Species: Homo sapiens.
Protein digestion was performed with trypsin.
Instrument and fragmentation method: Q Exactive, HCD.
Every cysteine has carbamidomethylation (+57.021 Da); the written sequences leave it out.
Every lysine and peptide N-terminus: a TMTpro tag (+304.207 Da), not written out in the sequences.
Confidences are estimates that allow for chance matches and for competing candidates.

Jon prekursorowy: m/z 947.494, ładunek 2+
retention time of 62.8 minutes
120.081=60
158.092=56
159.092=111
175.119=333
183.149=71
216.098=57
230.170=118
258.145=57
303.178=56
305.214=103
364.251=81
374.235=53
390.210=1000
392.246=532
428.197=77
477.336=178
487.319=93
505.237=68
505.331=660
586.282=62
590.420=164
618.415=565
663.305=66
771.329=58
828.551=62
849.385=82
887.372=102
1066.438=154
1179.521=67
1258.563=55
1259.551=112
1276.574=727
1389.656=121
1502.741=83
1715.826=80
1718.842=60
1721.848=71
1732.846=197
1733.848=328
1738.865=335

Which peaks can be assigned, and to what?
390.210 y3; 1276.574 y11; 505.331 b2; 618.415 b3; 392.246 b1; 175.119 y1; 477.336 a2; 590.420 a3; 1066.438 y9; 1389.656 y12; 1259.551 y11-17; 159.092 W immonium; 305.214 tag ion; 487.319 b2-18; 1502.741 y13; 849.385 y7; 364.251 a1; 428.197 int. PLGC; 505.237 y4; 1179.521 y10; 663.305 y6; 828.551 b5; 216.098 int. SQ; 158.092 y1-17; 303.178 y2; 1258.563 y11-18

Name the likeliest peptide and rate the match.
SLLPLGCWSADSQR
Confidence: 99%